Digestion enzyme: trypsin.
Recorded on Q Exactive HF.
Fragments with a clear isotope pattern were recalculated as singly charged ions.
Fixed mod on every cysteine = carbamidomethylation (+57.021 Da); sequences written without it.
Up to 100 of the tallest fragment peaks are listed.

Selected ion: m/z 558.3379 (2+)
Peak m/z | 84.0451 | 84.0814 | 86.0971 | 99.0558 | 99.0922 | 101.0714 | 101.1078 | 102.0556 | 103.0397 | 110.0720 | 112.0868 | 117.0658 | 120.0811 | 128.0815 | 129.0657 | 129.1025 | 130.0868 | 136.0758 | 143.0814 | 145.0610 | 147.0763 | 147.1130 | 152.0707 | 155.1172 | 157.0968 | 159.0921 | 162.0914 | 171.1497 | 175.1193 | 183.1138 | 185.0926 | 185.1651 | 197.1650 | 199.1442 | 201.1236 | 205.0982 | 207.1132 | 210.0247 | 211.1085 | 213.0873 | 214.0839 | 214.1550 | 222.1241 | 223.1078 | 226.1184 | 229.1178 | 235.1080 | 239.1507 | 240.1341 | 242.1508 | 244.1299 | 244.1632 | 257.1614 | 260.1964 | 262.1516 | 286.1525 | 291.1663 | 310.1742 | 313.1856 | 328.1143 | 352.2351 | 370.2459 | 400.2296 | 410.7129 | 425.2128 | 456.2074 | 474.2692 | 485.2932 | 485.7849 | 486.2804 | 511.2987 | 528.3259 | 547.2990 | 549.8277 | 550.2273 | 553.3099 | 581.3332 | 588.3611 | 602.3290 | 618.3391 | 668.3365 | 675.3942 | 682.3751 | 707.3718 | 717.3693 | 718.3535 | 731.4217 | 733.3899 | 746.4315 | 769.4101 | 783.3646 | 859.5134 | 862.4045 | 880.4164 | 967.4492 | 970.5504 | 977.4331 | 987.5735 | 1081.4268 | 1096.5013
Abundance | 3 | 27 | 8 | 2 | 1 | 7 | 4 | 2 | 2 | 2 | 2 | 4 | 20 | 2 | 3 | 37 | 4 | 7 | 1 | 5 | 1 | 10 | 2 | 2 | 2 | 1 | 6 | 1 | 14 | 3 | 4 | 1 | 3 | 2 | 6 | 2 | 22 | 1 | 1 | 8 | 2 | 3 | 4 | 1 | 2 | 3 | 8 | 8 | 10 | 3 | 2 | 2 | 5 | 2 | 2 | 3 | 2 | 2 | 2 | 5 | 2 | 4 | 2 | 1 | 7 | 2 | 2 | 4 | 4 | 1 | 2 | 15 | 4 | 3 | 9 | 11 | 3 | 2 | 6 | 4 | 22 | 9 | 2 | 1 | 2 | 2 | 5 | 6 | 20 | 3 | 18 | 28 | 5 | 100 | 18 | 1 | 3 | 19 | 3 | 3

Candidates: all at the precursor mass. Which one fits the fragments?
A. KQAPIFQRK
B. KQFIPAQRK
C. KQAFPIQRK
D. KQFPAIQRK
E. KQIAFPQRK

Result: E, KQIAFPQRK. In terms of matched b and y ions, the counts are 5 for A, 5 for B, 5 for C, 5 for D and 8 for E.

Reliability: firm
Explained peaks:
84.05: Imm-Q-NH3
84.08: Imm-K-NH3
86.10: Imm-L/I
101.07: Imm-Q
101.11: a1
112.09: Imm-R-NH3
120.08: Imm-F
129.10: y1-H2O
130.09: y1-NH3
147.11: y1
239.15: b2-H2O
240.13: b2-NH3
257.16: b2
313.19: QIA internal
352.24: b3-H2O
370.25: b3
511.30: y4-NH3
528.33: y4
549.83: precursor-NH3(2+)
675.39: y5
746.43: y6
859.51: y7
970.55: y8-NH3
987.57: y8